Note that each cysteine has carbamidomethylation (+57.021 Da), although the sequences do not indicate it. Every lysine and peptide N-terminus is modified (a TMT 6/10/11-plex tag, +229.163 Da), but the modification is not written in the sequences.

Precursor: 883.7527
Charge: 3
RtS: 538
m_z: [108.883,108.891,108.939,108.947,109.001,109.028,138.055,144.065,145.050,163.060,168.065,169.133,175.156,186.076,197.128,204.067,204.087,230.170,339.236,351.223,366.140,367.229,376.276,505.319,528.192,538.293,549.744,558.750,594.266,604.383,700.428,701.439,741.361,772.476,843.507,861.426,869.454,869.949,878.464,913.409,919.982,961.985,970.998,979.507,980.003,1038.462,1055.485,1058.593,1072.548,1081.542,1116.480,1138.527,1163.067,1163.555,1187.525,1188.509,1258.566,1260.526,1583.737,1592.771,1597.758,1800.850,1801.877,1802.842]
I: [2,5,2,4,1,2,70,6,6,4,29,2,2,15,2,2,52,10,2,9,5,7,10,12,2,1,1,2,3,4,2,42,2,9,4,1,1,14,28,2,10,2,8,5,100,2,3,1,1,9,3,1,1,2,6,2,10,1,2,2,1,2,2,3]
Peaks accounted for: 980.003 (Y1++) | 138.055 (ox HexNAc fragment) | 204.087 (ox HexNAc) | 701.439 (y4+) | 168.065 (ox HexNAc-2H2O) | 878.464 (Y0++) | 186.076 (ox HexNAc-H2O) | 505.319 (y2+) | 230.170 (cleaved tag) | 376.276 (y1+) | 1081.542 (Y2++) | 772.476 (y5+) | 351.223 (y4++) | 367.229 (b1+) | 144.065 (ox HexNAc fragment) | 366.140 (ox HexHexNAc) | 843.507 (y6+) | 604.383 (y3+) | 1055.485 (b8+) | 169.133 (internal PV-CO) | 197.128 (internal PV) | 913.409 (b6+) | 1038.462 (b8-NH3+) | 528.192 (ox Hex2HexNAc) | 339.236 (a1+) | 1058.593 (y8+) | 538.293 (b3+)
Peptide: HGN[+892.3172]CSQAAPVEK via the M+1 peak [probable]
Mods: an N-glycan of composition HexNAc2Hex3 on N3
Intensity explained: 78%
Bond coverage: 9 of 11
Source protein: Dipeptidyl peptidase 1 (CTSC, A0A8V0XNR7)
Protein's organism: Gallus gallus
Measured neutral mass: 2648.236 Da (M+1 peak)
Order not fixed by the main ion series: G2-N3, S5-Q6

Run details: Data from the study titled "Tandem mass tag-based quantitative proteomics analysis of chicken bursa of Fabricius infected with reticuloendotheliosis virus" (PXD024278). Origin (species): Gallus gallus. The sample: strain: specific-pathogen-free chicken; material: bursa of Fabricius; fraction: 8. For digestion, trypsin was used. The spectra come from Q Exactive Plus, and fragmentation was by HCD.